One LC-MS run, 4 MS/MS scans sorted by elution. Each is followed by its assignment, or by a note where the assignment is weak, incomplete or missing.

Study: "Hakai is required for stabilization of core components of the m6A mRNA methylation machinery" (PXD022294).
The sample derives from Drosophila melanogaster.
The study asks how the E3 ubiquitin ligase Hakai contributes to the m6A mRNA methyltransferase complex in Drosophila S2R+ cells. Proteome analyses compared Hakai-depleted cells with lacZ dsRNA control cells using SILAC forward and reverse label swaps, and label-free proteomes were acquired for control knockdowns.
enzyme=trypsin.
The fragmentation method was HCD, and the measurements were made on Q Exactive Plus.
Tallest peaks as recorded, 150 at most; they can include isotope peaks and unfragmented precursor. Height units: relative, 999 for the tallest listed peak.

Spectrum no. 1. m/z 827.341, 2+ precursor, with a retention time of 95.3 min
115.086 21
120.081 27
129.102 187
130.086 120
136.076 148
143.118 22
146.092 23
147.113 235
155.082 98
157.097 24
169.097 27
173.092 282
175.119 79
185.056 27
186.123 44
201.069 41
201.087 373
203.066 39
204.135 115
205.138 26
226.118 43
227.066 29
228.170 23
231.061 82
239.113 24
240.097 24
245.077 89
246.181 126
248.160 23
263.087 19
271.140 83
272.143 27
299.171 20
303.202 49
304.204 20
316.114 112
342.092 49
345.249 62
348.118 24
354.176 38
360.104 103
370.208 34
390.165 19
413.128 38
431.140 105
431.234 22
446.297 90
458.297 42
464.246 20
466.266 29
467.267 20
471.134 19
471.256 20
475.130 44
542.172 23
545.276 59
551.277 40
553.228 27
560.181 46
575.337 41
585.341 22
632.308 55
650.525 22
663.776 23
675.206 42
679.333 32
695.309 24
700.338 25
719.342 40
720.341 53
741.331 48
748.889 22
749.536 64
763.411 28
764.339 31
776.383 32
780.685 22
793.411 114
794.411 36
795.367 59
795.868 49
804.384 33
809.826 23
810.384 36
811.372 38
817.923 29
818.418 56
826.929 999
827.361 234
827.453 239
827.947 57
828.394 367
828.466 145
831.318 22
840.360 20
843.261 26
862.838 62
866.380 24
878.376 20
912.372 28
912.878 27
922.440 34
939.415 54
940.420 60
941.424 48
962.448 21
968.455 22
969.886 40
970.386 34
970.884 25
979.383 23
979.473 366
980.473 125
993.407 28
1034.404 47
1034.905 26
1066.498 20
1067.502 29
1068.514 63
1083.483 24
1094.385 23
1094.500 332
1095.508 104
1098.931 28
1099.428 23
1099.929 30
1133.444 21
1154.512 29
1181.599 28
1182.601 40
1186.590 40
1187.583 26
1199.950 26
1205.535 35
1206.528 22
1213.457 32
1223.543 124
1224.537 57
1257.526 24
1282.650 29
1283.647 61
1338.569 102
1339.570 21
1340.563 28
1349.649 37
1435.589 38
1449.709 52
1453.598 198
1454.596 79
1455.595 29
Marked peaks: y1 at 147.113 | y2 at 246.181 | y3 at 345.249 | y4 at 446.297 | y5 at 575.337 | y6 at 793.411 | y8 at 979.473 | y9 at 1094.500 | y10 at 1223.543 | y11 at 1338.569 | y12 at 1453.598 | b2 at 201.087 | b3 at 316.114 | b4 at 431.140 | b5 at 560.181 | b6 at 675.206 | y1-H2O at 129.102 | y1-NH3 at 130.086 | y2-H2O at 228.170 | y6-NH3 at 776.383 | y8-NH3 at 962.448 | y10-H2O at 1205.535 | y12-H2O at 1435.589 | b4-H2O at 413.128 | b5-H2O at 542.172 | b8-H2O at 843.261 | a2 at 173.092 | internal-DD-CO at 203.066 | internal-ED-H2O at 227.066 | internal-DD at 231.061 | internal-ED at 245.077 | internal-EDD-H2O at 342.092 | internal-EW(+31.99) at 348.118 | internal-EDD at 360.104 | internal-DDED at 475.130 | y6 iso1 at 794.411 | y8 iso1 at 980.473 | y9 iso1 at 1095.508 | y10-H2O iso1 at 1206.528 | y10 iso1 at 1224.537 | y11 iso1 at 1339.570 | y11 iso2 at 1340.563 | y12 iso1 at 1454.596 | y12 iso2 at 1455.595
Top candidate: AEDDEDGEW(+31.99)ETVVK
Confidence: probable
Lower-ranked matches: none
Elemental formula: C68H100N16O32
From protein: Eukaryotic translation initiation factor 3 subunit C (eIF3c, A1ZAX1)
Precursor neutral mass: 1652.667 Da

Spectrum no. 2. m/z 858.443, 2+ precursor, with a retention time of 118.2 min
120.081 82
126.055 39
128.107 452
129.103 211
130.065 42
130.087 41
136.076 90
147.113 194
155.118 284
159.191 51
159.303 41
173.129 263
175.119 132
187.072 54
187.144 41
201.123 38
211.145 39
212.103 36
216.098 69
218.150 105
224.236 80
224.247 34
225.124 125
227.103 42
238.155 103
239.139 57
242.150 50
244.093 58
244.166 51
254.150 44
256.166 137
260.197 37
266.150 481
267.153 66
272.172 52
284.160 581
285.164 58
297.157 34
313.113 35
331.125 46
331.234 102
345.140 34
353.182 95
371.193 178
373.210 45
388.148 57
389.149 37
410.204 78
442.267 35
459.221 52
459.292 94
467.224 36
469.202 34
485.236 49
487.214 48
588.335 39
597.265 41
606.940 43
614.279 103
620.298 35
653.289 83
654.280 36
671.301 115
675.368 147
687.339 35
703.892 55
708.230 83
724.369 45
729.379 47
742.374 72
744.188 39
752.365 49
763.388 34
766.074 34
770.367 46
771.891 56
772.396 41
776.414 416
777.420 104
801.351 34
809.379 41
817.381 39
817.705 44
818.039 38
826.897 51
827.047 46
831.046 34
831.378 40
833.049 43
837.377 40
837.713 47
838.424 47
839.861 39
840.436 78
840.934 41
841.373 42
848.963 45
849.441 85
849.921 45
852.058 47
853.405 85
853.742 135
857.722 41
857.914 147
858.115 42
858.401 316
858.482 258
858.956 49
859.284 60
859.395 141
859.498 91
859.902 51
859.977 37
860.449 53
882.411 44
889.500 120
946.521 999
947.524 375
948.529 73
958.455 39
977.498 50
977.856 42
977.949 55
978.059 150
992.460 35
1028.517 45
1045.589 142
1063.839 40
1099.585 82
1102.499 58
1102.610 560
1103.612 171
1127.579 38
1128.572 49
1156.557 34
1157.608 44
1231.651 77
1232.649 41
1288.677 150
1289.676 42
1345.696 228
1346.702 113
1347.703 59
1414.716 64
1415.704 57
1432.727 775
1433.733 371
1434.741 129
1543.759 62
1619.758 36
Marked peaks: y1 at 147.113 | y2 at 218.150 | y3 at 331.234 | y4 at 459.292 | y5 at 588.335 | y6 at 675.368 | y7 at 776.414 | y8 at 889.500 | y9 at 946.521 | y10 at 1045.589 | y11 at 1102.610 | y12 at 1231.651 | y13 at 1288.677 | y14 at 1345.696 | y15 at 1432.727 | b2 at 284.160 | b3 at 371.193 | b5 at 485.236 | b6 at 614.279 | b7 at 671.301 | b8 at 770.367 | y1-H2O at 129.103 | y1-NH3 at 130.087 | y2-NH3 at 201.123 | y4-NH3 at 442.267 | y15-H2O at 1414.716 | y16-NH3 at 1543.759 | y16-H2O++ at 771.891 | b2-H2O at 266.150 | b3-H2O at 353.182 | b4-H2O at 410.204 | b5-H2O at 467.224 | b7-H2O at 653.289 | b7-NH3 at 654.280 | b8-H2O at 752.365 | b9-H2O at 809.379 | a1 at 128.107 | a2 at 256.166 | a8 at 742.374 | p-H2O++ at 849.441 | internal-GE at 187.072 | internal-QS at 216.098 | internal-QL at 242.150 | internal-GGE at 244.093 | internal-SGGE at 331.125 | internal-SEQ at 345.140 | b2-H2O iso1 at 267.153 | b2 iso1 at 285.164 | y16-H2O++ iso1 at 772.396 | y7 iso1 at 777.420 | y9 iso1 at 947.524 | y9 iso2 at 948.529 | y11 iso1 at 1103.612 | y12 iso1 at 1232.649 | y13 iso1 at 1289.676 | y14 iso1 at 1346.702 | y14 iso2 at 1347.703 | y15 iso1 at 1433.733 | y15 iso2 at 1434.741
Top candidate: (+42.01)-LQSGGEGVGITSEQLAK
Confidence: likely
Lower-ranked matches: none
Precursor neutral mass: 1714.871 Da

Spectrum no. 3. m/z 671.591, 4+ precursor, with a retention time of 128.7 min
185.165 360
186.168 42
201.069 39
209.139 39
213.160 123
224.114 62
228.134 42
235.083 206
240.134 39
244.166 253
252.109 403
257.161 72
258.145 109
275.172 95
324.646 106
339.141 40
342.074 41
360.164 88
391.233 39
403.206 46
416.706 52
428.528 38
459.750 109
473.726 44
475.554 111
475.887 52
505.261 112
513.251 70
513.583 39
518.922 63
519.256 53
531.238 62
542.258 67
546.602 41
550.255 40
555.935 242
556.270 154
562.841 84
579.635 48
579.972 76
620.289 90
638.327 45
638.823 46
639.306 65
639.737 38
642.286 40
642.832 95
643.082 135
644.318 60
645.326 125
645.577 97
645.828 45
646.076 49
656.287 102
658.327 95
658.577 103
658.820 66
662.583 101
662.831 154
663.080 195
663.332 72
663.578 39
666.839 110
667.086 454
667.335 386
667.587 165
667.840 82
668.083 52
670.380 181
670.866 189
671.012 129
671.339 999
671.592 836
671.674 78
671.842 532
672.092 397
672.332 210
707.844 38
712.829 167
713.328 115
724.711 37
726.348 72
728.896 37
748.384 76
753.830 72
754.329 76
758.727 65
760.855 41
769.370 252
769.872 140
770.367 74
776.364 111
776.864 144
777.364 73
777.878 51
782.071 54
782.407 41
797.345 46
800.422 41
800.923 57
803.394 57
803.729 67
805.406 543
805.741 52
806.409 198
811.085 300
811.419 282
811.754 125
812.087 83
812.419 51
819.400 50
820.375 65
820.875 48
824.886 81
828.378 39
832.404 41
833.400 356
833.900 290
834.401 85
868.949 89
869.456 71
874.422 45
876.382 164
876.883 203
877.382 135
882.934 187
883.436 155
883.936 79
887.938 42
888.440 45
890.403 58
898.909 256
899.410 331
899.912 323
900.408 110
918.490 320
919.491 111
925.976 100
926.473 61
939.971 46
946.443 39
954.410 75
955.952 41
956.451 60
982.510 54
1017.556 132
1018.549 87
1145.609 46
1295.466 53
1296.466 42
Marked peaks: y2 at 275.172 | y4 at 505.261 | y5 at 620.289 | y6 at 748.384 | y7 at 805.406 | y7++ at 403.206 | y8 at 918.490 | y8++ at 459.750 | y9 at 1017.556 | y10 at 1145.609 | y13++ at 800.422 | y14++ at 868.949 | y14+++ at 579.635 | y15++ at 925.976 | y16++ at 982.510 | y18+++ at 724.711 | y20+++ at 782.071 | y21+++ at 811.085 | y22++++ at 642.832 | b2 at 252.109 | b3 at 339.141 | b6++ at 324.646 | b7++ at 360.164 | b8 at 832.404 | b8++ at 416.706 | b9 at 946.443 | b9++ at 473.726 | b10++ at 542.258 | b11++ at 656.287 | b12++ at 712.829 | b12+++ at 475.554 | b13++ at 769.370 | b13+++ at 513.251 | b14++ at 833.400 | b14+++ at 555.935 | b15++ at 882.934 | b21+++ at 803.394 | y2-H2O at 257.161 | y2-NH3 at 258.145 | b2-NH3 at 235.083 | b13-NH3++ at 760.855 | b14-NH3++ at 824.886 | b15-NH3++ at 874.422 | a2 at 224.114 | p-H2O++++ at 666.839 | p-NH3++++ at 667.086 | p++++ at 671.339 | internal-VL-CO at 185.165 | internal-VL at 213.160 | internal-LN at 228.134 | internal-VL-CO iso1 at 186.168 | b12+++ iso1 at 475.887 | b13+++ iso1 at 513.583 | b14+++ iso1 at 556.270 | y14+++ iso1 at 579.972 | y22++++ iso1 at 643.082 | p-NH3++++ iso1 at 667.335 | p-NH3++++ iso2 at 667.587 | p-NH3++++ iso3 at 667.840 | p++++ iso1 at 671.592 | p++++ iso2 at 671.842 | p++++ iso3 at 672.092 | b12++ iso1 at 713.328 | b13++ iso1 at 769.872 | b13++ iso2 at 770.367 | y20+++ iso1 at 782.407 | y13++ iso1 at 800.923 | b21+++ iso1 at 803.729 | y7 iso1 at 806.409 | y21+++ iso1 at 811.419 | y21+++ iso2 at 811.754 | y21+++ iso3 at 812.087 | b14++ iso1 at 833.900 | b14++ iso2 at 834.401 | y14++ iso1 at 869.456 | b15++ iso1 at 883.436 | b15++ iso2 at 883.936 | y8 iso1 at 919.491 | y15++ iso1 at 926.473
Top candidate: NHSATHALNHC(+125.05)LLQVLGKDTEQK as its M+1 isotope
Confidence: confident
Lower-ranked matches: none
Elemental formula: C114H184N36O37S
Precursor neutral mass: 2682.335 Da (M+1 peak)

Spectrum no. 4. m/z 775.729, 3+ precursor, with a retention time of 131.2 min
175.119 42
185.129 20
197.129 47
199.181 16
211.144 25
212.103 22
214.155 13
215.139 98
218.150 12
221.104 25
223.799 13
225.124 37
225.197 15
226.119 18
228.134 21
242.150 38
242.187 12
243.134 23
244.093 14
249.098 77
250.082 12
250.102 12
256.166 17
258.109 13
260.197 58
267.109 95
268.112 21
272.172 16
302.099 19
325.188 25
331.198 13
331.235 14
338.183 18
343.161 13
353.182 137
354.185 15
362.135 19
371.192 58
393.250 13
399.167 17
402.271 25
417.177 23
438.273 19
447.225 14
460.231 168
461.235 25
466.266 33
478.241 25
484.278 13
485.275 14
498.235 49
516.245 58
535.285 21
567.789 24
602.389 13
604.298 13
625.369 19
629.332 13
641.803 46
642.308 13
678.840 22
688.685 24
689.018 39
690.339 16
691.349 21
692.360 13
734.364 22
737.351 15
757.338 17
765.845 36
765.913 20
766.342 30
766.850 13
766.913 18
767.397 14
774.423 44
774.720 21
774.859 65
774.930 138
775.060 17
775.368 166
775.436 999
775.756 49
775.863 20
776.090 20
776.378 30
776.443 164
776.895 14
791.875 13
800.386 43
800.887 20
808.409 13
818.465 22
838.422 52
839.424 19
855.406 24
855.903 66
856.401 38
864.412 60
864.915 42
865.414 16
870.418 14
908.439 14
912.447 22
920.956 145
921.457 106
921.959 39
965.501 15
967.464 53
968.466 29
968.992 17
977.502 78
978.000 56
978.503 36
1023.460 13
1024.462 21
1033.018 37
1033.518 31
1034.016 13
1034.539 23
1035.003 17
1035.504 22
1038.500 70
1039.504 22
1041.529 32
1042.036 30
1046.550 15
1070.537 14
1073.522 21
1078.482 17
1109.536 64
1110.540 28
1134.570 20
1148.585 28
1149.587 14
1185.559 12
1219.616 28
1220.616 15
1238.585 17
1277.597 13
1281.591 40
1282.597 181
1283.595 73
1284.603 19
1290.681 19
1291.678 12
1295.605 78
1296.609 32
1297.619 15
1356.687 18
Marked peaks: y2 at 260.197 | y3 at 331.235 | y4 at 402.271 | y6 at 602.389 | y8 at 818.465 | y10 at 1034.539 | y11 at 1148.585 | y12 at 1219.616 | y13 at 1356.687 | y13++ at 678.840 | y15++ at 800.386 | y16++ at 864.412 | y17++ at 920.956 | y18++ at 977.502 | y19++ at 1041.529 | b2 at 243.134 | b3 at 371.192 | b4 at 484.278 | y2-H2O at 242.187 | y14-NH3++ at 734.364 | y15-NH3++ at 791.875 | y16-H2O++ at 855.406 | y16-NH3++ at 855.903 | y17-NH3++ at 912.447 | y18-NH3++ at 968.992 | y19-NH3++ at 1033.018 | b2-H2O at 225.124 | b3-H2O at 353.182 | b4-H2O at 466.266 | a2 at 215.139 | internal-VAA at 242.150 | internal-AAL at 256.166 | b3-H2O iso1 at 354.185 | y15++ iso1 at 800.887 | y16-NH3++ iso1 at 856.401 | y16++ iso1 at 864.915 | y16++ iso2 at 865.414 | y17++ iso1 at 921.457 | y17++ iso2 at 921.959 | y18++ iso1 at 978.000 | y18++ iso2 at 978.503 | y19-NH3++ iso1 at 1033.518 | y19-NH3++ iso2 at 1034.016 | y19++ iso1 at 1042.036 | y11 iso1 at 1149.587 | y12 iso1 at 1220.616
Top candidate: EIQILQDQHANSESETVAALK as its M+1 isotope
Confidence: confident
Lower-ranked matches: none
Elemental formula: C98H162N28O37
From protein: Golgin-245 (Golgin245, Q9W1R3)
Precursor neutral mass: 2324.165 Da (M+1 peak)